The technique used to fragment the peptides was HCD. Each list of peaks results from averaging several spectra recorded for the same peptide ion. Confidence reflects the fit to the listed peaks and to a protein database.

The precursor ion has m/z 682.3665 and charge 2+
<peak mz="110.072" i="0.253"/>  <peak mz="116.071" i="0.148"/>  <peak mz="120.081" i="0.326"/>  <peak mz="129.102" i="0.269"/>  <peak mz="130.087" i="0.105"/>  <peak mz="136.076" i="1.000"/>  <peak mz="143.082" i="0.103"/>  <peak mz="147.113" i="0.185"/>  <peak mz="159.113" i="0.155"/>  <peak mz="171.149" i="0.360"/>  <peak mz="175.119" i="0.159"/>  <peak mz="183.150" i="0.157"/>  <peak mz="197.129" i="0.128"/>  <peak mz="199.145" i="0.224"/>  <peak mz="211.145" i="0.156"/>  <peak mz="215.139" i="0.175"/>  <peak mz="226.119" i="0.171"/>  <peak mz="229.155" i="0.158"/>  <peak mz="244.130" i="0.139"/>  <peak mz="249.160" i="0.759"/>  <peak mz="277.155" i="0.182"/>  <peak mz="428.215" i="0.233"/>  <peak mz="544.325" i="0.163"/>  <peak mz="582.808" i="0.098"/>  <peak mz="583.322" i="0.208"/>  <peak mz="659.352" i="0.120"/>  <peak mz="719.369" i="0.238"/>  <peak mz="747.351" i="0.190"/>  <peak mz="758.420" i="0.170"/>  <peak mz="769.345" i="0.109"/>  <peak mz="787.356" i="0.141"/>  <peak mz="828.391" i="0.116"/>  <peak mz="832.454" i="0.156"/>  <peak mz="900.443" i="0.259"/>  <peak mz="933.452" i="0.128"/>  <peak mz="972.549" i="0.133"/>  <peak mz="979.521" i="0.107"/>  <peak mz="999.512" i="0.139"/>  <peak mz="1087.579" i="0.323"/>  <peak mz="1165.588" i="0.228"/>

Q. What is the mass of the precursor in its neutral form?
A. From (m/z − 1.00728) × 2 we get 1362.718 Da.

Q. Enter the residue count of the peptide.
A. Residue count: 11.

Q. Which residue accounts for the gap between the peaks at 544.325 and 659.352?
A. For a gap of 115.027, the match is aspartate (D), with residue mass 115.027.

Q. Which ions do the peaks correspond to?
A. y1 +K (147.113), y4 +HFI (544.325), y5 +D (659.352), y6 +V (758.420), y8 +TL (972.549), y9 +D (1087.579), b2 +YL (277.155), y1-H2O (129.102), y1-NH3 (130.087), a2 (249.160), int(TL-H2O) (197.129), int(TL) (215.139), Imm-H (110.072), Imm-F (120.081), Imm-Y (136.076)

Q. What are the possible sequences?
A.
1. YLDTLVDHFIK 99%

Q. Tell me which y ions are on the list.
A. y1, y4, y5, y6, y8 and y9.